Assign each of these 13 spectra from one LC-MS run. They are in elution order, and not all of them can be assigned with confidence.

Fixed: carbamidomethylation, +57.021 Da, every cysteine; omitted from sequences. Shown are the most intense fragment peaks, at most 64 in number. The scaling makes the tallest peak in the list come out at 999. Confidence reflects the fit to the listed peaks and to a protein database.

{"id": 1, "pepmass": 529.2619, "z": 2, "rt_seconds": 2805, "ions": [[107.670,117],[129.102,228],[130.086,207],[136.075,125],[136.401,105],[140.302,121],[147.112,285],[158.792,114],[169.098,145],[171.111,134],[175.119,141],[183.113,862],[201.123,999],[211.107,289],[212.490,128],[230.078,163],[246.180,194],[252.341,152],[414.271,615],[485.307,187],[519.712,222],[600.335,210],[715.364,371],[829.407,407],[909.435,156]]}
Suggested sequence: EVNDDAPAVK, firm, 99%
Bonds covered: 7 of 9
Labelled peaks: 147.112 (y1) | 246.180 (y2) | 414.271 (y4) | 485.307 (y5) | 600.335 (y6) | 715.364 (y7) | 829.407 (y8) | 129.102 (y1-H2O) | 130.086 (y1-NH3) | 211.107 (b2-H2O) | 201.123 (a2) | 169.098 (int(AP)) | 171.111 (int(AV)) | 230.078 (int(ND))

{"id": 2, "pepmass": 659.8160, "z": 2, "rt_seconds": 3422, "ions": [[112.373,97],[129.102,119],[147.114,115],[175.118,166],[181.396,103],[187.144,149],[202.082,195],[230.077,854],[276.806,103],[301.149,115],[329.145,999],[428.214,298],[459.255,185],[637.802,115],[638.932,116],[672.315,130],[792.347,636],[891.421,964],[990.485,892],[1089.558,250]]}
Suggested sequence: NDVVVNTGESER, good, 90%
Bonds covered: 5 of 11
Labelled peaks: 175.118 (y1) | 792.347 (y7) | 891.421 (y8) | 990.485 (y9) | 1089.558 (y10) | 230.077 (b2) | 329.145 (b3) | 428.214 (b4) | 202.082 (a2) | 301.149 (a3)

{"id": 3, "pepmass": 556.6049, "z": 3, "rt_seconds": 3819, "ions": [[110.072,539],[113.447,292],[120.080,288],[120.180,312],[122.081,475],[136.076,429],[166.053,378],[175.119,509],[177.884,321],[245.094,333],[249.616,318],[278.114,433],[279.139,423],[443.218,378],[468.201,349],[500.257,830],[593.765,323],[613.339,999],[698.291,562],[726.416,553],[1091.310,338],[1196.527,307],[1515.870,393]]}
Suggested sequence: CHAVTEPM[Oxidation]IISTHR, good, 90%
Bonds covered: 5 of 13
Labelled peaks: 175.119 (y1) | 500.257 (y4) | 613.339 (y5) | 468.201 (b4) | 698.291 (b6) | 245.094 (int(PM[Oxidation])) | 110.072 (imm(H))

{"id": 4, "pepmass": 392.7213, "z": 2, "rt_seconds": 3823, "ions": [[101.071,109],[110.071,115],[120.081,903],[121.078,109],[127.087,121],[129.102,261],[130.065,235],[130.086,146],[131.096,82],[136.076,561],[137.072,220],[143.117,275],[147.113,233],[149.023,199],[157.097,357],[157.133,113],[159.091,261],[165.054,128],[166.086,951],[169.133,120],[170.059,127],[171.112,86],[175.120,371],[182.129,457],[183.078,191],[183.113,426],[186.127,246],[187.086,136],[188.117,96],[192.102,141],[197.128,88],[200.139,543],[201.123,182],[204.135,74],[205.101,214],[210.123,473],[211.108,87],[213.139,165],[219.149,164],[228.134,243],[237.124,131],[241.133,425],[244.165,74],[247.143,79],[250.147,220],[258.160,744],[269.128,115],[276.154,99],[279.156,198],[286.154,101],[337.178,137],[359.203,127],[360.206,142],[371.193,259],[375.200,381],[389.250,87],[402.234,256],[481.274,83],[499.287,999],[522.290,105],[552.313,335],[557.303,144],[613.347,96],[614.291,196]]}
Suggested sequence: WVPPTGK, good, 90%
Bonds covered: 4 of 6
Labelled peaks: 147.113 (y1) | 204.135 (y2) | 402.234 (y4) | 499.287 (y5) | 250.147 (y5(2+)) | 286.154 (b2) | 129.102 (y1-H2O) | 130.086 (y1-NH3) | 481.274 (y5-H2O) | 258.160 (a2) | 159.091 (imm(W))

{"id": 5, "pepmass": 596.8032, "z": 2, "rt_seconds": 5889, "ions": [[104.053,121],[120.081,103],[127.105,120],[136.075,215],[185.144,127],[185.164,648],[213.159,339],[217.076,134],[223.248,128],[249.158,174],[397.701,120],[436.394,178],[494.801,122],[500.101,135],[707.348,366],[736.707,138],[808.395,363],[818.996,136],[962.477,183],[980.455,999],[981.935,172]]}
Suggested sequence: VLGDTSGSMLGR, good, 90%
Bonds covered: 3 of 11
Labelled peaks: 707.348 (y7) | 808.395 (y8) | 980.455 (y10) | 213.159 (b2) | 185.164 (a2) | 104.053 (imm(M))

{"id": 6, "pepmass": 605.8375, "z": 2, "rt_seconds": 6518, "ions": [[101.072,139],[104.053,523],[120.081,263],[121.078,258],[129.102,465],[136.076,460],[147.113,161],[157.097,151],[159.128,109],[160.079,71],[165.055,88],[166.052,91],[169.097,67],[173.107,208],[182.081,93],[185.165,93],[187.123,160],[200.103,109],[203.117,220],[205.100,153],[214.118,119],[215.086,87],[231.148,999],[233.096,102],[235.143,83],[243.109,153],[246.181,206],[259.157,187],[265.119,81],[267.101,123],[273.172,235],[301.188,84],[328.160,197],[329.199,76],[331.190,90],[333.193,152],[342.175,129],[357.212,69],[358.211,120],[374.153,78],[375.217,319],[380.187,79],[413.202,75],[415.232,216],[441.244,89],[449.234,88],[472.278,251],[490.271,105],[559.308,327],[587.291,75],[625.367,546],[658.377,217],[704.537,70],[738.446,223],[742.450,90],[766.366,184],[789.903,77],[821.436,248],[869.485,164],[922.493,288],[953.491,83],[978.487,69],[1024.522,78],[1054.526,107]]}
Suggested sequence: VNQMLPIGGPGK, firm, 99%
Bonds covered: 8 of 11
Labelled peaks: 147.113 (y1) | 301.188 (y3) | 358.211 (y4) | 415.232 (y5) | 625.367 (y7) | 738.446 (y8) | 869.485 (y9) | 214.118 (b2) | 342.175 (b3) | 129.102 (y1-H2O) | 101.072 (imm(Q)) | 104.053 (imm(M))

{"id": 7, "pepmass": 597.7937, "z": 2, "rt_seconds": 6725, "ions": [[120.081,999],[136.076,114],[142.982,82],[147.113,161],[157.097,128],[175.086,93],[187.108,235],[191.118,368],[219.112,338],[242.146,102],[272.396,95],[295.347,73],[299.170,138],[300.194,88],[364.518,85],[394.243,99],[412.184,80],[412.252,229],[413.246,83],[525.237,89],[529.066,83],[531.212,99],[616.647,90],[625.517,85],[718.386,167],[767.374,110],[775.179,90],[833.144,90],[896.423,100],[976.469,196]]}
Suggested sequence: FAEETWGNIK, good, 90%
Bonds covered: 3 of 9
Labelled peaks: 147.113 (y1) | 718.386 (y6) | 976.469 (y8) | 219.112 (b2) | 191.118 (a2) | 120.081 (imm(F))

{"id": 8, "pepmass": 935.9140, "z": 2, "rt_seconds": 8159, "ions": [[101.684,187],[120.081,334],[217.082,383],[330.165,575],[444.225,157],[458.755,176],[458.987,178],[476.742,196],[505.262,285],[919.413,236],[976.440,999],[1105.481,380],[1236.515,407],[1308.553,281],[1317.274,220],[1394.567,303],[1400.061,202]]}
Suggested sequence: TDIFSAMEGGNQDGAETK, good, 90%
Bonds covered: 8 of 17
Labelled peaks: 505.262 (y5) | 919.413 (y9) | 976.440 (y10) | 1105.481 (y11) | 1236.515 (y12) | 1394.567 (y14) | 217.082 (b2) | 330.165 (b3) | 120.081 (imm(F))

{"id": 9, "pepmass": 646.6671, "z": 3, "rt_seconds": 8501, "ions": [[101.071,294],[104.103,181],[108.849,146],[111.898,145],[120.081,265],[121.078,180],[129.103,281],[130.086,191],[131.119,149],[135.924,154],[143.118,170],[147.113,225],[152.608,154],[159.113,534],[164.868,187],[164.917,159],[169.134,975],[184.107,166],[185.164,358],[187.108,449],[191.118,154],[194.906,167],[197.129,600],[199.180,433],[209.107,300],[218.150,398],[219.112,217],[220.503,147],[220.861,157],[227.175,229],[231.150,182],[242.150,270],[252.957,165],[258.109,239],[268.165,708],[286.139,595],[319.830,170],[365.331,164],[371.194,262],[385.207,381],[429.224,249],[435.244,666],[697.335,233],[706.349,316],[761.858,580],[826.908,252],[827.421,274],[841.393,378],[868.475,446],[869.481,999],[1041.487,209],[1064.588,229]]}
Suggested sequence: VSVLQELQAEHDELEAK, good, 90%
Bonds covered: 5 of 16
Labelled peaks: 147.113 (y1) | 218.150 (y2) | 1041.487 (y9) | 826.908 (y14(2+)) | 187.108 (b2) | 129.103 (y1-H2O) | 130.086 (y1-NH3) | 697.335 (y12-H2O(2+)) | 761.858 (y13-NH3(2+)) | 268.165 (b3-H2O) | 159.113 (a2) | 371.194 (int(LQE)) | 101.071 (imm(Q))

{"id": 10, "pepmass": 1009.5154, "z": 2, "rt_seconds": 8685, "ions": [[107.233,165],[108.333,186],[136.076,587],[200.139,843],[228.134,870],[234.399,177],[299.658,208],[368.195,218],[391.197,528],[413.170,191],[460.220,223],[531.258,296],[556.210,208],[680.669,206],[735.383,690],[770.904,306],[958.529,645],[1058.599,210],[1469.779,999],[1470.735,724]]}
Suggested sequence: NLYSAPGEEVGGINNVLGSK, good, 90%
Bonds covered: 5 of 19
Labelled peaks: 958.529 (y10) | 735.383 (y15(2+)) | 770.904 (y16(2+)) | 228.134 (b2) | 391.197 (b3) | 460.220 (b4-H2O) | 531.258 (b5-H2O) | 200.139 (a2) | 413.170 (int(PGEE)) | 136.076 (imm(Y))

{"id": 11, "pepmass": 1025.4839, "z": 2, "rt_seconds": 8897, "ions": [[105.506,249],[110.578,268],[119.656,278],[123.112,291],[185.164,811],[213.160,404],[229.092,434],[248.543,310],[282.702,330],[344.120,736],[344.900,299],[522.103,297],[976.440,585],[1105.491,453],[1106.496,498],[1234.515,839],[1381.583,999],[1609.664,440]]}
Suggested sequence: LVNNDLFEEEEEEALEK, good, 90%
Bonds covered: 5 of 16
Labelled peaks: 976.440 (y8) | 1105.491 (y9) | 1234.515 (y10) | 1381.583 (y11) | 213.160 (b2) | 185.164 (a2) | 229.092 (int(NN)) | 344.120 (int(NND)) | 1106.496 (y9 iso1)

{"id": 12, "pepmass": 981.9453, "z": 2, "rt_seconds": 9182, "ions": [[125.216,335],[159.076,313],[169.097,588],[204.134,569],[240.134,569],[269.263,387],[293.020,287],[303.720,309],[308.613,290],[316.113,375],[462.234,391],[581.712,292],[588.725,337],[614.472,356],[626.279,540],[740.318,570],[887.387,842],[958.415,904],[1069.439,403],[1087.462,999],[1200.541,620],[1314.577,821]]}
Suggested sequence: VSAEDFNLEAFNSGDYGK, good, 90%
Bonds covered: 8 of 17
Labelled peaks: 204.134 (y2) | 626.279 (y6) | 740.318 (y7) | 887.387 (y8) | 958.415 (y9) | 1087.462 (y10) | 1200.541 (y11) | 1314.577 (y12) | 1069.439 (y10-H2O) | 169.097 (b2-H2O) | 240.134 (b3-H2O) | 159.076 (int(SA)) | 316.113 (int(AED))

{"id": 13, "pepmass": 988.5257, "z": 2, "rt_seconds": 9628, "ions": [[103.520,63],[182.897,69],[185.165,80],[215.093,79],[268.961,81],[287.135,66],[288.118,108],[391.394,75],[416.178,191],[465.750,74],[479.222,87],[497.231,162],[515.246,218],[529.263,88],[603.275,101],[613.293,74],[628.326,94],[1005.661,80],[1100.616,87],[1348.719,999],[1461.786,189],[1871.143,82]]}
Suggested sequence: GASAEVLPLNYDGLASAVTK, tentative, 60%; or anything else, tentative, 40%
Labelled peaks: 1348.719 (y13) | 1461.786 (y14) | 287.135 (b4) | 416.178 (b5) | 515.246 (b6) | 628.326 (b7) | 497.231 (b6-H2O) | 288.118 (int(SAE)) | 603.275 (int(PLNYD))

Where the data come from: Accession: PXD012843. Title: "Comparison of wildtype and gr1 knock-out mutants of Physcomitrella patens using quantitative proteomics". The analysed material came from Physcomitrium patens. 15N metabolic labelling of protonema, mill homogenisation, SDS extraction, FASP tryptic digestion; nanoLC C18 50 cm gradient on Q Exactive Plus, positive mode, top-12 HCD data-dependent acquisition. enzyme=trypsin. Fragmentation = HCD.